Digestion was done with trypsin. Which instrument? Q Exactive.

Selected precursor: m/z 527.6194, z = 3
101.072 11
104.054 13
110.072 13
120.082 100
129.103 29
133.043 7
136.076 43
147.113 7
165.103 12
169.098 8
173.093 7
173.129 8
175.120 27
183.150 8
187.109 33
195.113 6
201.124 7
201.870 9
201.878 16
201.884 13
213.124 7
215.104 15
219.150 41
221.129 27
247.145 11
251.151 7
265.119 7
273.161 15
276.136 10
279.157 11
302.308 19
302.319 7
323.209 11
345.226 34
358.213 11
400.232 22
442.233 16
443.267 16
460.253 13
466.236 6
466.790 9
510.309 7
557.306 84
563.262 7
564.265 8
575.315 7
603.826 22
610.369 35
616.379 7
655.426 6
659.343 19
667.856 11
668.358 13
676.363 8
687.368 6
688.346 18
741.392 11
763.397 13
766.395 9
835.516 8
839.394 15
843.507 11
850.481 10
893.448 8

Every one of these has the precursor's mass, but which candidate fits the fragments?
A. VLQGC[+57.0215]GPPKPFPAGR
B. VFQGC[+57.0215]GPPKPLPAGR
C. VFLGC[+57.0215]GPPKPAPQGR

VFQGC[+57.0215]GPPKPLPAGR, option B. Totals of matched b and y ions: 3 for A, 10 for B and 5 for C.

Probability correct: 0.99
Assigned peaks:
101.072 immonium Q
120.082 immonium F
133.043 immonium C(cam)
175.120 y1
219.150 a2
247.145 b2
323.209 int. PPK
400.232 y4
466.790 y9++
575.315 y11++
603.826 y12++
610.369 y6
659.343 y13-NH3++
667.856 y13++
668.358 y13++ isotope
741.392 y14++
835.516 y8